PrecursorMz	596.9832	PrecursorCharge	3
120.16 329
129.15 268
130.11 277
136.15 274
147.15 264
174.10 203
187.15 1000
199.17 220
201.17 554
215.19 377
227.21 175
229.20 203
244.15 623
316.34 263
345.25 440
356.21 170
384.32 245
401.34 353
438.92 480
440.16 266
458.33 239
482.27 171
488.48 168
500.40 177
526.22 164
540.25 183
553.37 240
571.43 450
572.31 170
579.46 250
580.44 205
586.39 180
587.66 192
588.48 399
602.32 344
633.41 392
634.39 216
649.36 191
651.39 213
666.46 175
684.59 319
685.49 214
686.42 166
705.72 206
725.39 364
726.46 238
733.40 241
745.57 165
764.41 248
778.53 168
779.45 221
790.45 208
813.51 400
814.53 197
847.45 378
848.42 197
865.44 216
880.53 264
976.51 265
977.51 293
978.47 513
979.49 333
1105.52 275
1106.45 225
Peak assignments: 147.15 -> y1+ +K, 244.15 -> y2+ +P, 345.25 -> y3+ +T, 458.33 -> y4+ +L, 571.43 -> y5+ +I, 684.59 -> y6+ +L, 813.51 -> y7+ +E, 500.40 -> y9++ +GE, 384.32 -> b3+ +RQV, 602.32 -> b4+ +W[Dioxidation], 733.40 -> b5+ +M, 790.45 -> b6+ +G, 847.45 -> b7+ +G, 976.51 -> b8+ +E, 1105.52 -> b9+ +E, 130.11 -> y1-NH3+, 227.21 -> y2-NH3+, 764.41 -> b13-H2O++, 356.21 -> a3+, 129.15 -> a1+ or y1-H2O+, 553.37 -> b9++ or y5-H2O+, 666.46 -> b11++ or y6-H2O+, 572.31 -> y5+ iso1, 814.53 -> y7+ iso1, 848.42 -> b7+ iso1, 1106.45 -> b9+ iso1
Shortlist: {"RQVW[Dioxidation]MGGEELILTPK": 0.85, "RQVWM[Dioxidation]GGEELILTPK": 0.05}
PTMs: dioxidation on W4
Precursor error: +2.1 ppm
Share of listed intensity explained: 40%
Backbone bonds with an ion: 12 of 14
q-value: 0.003
Measured neutral mass: 1787.928 Da
Residues the ladder does not order: R1-V3

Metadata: The protein sample was treated with trypsin for digestion. Which instrument and fragmentation? Orbitrap Fusion and HCD. Low-resolution MS/MS; allow 0.5 m/z on fragment masses.